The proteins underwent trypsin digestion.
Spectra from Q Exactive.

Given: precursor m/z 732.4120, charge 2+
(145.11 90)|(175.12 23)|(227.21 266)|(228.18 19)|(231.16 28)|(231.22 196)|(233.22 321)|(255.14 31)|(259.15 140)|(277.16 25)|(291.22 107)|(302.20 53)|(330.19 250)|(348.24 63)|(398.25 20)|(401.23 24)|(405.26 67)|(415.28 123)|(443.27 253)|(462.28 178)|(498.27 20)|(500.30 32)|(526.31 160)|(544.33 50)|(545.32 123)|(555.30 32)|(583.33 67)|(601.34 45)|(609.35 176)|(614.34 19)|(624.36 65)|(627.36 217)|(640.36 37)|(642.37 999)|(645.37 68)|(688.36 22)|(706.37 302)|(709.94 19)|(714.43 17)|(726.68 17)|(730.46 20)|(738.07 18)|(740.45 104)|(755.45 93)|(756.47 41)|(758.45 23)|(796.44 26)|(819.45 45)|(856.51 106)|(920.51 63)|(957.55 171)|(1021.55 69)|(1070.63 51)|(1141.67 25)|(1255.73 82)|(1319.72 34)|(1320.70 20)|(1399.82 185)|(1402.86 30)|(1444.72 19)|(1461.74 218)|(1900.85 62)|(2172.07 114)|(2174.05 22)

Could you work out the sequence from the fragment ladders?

In neutral form, the 2+ precursor at m/z 732.4120 has a mass of 1462.809 Da.

y series, reading in from the C-terminus, initial value water plus a proton (19.018):
y1 291.22: +272.20 = K(+144.10)
y2 348.24: +57.02 = G
y3 405.26: +57.02 = G
y4 462.28: +57.02 = G
y6 706.37: +244.09 = a gap that could be M(+15.99) + P
y7 819.45: +113.08 = L/I
y8 920.51: +101.06 = T
y9 1021.55: +101.04 = T
What is left from the last y ion to MH+: 442.27 = unidentified residues

b series, reading in from the N-terminus, initial value a proton (1.007):
b1 259.15: +258.14 = N with the terminal +144.10
b2 330.19: +71.04 = A
b3 443.27: +113.08 = L/I
b4 544.33: +101.06 = T
b5 645.37: +101.04 = T
b6 758.45: +113.08 = L/I

From these steps alone: (itraq4)-NALTTL<gap 244.09>GGGK(itraq4). Any L could be I.

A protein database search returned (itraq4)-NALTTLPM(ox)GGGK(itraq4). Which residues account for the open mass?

PM(ox) weighs 244.088, for the gap of 244.09.
Peptide mass: 1462.806 Da (calculated).

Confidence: 99%
Explained peaks: 291.22 y1, 348.24 y2, 405.26 y3, 462.28 y4, 706.37 y6, 819.45 y7, 920.51 y8, 1021.55 y9, 259.15 b1, 330.19 b2, 443.27 b3, 544.33 b4, 645.37 b5, 758.45 b6, 642.37 y6-CH4SO, 755.45 y7-CH4SO, 856.51 y8-CH4SO, 957.55 y9-CH4SO, 1070.63 y10-CH4SO, 1141.67 y11-CH4SO, 526.31 b4-H2O, 627.36 b5-H2O, 740.45 b6-H2O, 231.16 a1, 302.20 a2, 415.28 a3, 730.46 a6, 145.11 tag ion